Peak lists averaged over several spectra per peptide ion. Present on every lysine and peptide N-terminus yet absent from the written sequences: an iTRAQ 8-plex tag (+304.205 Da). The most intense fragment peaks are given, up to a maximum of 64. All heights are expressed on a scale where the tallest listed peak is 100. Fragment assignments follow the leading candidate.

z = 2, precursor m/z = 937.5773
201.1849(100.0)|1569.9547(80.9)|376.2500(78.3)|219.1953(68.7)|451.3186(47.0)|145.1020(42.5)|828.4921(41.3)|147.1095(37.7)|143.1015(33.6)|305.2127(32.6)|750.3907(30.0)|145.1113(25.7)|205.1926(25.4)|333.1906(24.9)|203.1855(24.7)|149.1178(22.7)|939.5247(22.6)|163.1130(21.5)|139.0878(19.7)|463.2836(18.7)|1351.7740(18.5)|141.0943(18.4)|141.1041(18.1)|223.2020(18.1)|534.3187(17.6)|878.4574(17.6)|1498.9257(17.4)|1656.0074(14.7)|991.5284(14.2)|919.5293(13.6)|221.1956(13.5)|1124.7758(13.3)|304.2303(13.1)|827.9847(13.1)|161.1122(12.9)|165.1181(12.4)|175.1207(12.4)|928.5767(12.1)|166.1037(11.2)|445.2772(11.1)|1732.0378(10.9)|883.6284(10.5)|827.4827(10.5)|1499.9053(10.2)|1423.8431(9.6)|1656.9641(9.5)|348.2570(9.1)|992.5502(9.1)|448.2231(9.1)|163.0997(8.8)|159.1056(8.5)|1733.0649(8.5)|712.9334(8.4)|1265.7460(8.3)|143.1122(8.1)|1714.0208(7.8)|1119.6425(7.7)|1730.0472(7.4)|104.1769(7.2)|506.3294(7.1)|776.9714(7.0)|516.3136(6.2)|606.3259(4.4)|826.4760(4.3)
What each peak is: y1 +K (451.32) | y2 +K (883.63) | y4 +QL (1124.78) | y8 (1498.93) | b1 +A (376.25) | b2 +S (463.28) | b3 +A (534.32) | b5 +TD (750.39) | b6 +Q (878.46) | b7 +L (991.53) | b8 +K (1423.84) | b2-H2O (445.28) | b3-H2O (516.31) | a1 (348.26) | a3 (506.33) | precursor-H2O(2+) (928.58) | cleaved tag (305.21) | y8 iso1 (1499.91)
Sequence: ASATDQLKK, confident, 99%
Mods: only the fixed ones
Chemical formula: C61[13C]21H144N21[15N]3O24
Calculated mass: 1873.1401 Da
Organism: Escherichia coli
Residues the ladder does not order: T4-D5

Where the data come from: The sample comes from Escherichia coli. Peptides were fragmented with HCD.